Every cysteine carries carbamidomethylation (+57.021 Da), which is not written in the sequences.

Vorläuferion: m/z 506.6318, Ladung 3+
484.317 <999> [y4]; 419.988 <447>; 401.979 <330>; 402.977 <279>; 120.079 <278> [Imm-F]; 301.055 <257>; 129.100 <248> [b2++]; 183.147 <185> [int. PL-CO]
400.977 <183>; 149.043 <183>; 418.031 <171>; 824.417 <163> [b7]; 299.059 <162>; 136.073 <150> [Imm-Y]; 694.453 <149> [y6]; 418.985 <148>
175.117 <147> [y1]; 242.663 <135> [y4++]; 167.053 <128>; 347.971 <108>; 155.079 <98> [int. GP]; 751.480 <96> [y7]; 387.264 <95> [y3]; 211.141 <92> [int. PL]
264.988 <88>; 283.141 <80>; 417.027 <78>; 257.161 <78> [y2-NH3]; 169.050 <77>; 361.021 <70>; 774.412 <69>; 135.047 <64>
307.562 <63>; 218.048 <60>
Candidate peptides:
1) KKEYFAGPLPLVR (0.99)
Calculated mass: 1516.8766 Da
Explained intensity: 49%
Cleavages seen: 6 of 12
Measured neutral mass: 1516.874 Da
Stretches of unproven order: E3-A6, P8-L9, L11-V12

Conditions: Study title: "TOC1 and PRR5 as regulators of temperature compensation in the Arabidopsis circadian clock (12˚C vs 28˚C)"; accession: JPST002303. The sample originates from Arabidopsis thaliana. Peptides were generated by digestion with trypsin. Spectra were recorded on Orbitrap Exploris 480 using HCD fragmentation.